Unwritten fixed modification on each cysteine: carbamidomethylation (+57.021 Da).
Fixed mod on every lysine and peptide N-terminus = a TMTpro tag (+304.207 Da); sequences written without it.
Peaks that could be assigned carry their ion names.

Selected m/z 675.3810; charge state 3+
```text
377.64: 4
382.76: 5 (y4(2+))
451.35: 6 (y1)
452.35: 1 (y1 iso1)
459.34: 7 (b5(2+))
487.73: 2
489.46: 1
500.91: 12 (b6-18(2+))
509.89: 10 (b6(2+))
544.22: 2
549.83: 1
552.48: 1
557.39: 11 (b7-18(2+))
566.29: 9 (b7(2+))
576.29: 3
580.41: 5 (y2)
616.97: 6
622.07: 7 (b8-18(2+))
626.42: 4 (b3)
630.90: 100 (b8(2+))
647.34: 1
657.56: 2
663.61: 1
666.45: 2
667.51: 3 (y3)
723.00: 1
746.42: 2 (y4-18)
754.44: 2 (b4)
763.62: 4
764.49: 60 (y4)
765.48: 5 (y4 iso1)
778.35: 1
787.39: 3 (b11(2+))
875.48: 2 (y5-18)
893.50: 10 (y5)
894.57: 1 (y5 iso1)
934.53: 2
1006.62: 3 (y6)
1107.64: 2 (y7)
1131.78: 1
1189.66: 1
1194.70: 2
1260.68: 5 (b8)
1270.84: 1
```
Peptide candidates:
* ALHQYTLEPSEK (prob. 99%)
Mods: only the fixed ones | Chemical formula: C79[13C]14H148N18[15N]4O27 | Theoretical neutral mass: 2023.1235 Da | Cleavages seen: 9 of 11 | From protein: Coatomer subunit gamma-2 (COPG2, Q9UBF2) | Protein positions: 561-572 | Protein's organism: Homo sapiens | Precursor neutral mass: 2023.121 Da | Stretches of unproven order: A1-H3

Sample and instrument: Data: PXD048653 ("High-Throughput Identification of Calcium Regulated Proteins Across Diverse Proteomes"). The origin of the sample is Homo sapiens. The sample: strain: HEK293T; material: cell lysate, soluble fraction after heating; treatment: thermal gradient 42-62 °C (PISA); fraction: 3. The digest was prepared with trypsin. MS/MS on Orbitrap Eclipse, fragmentation by CID. Low-resolution MS/MS; allow 0.5 m/z on fragment masses.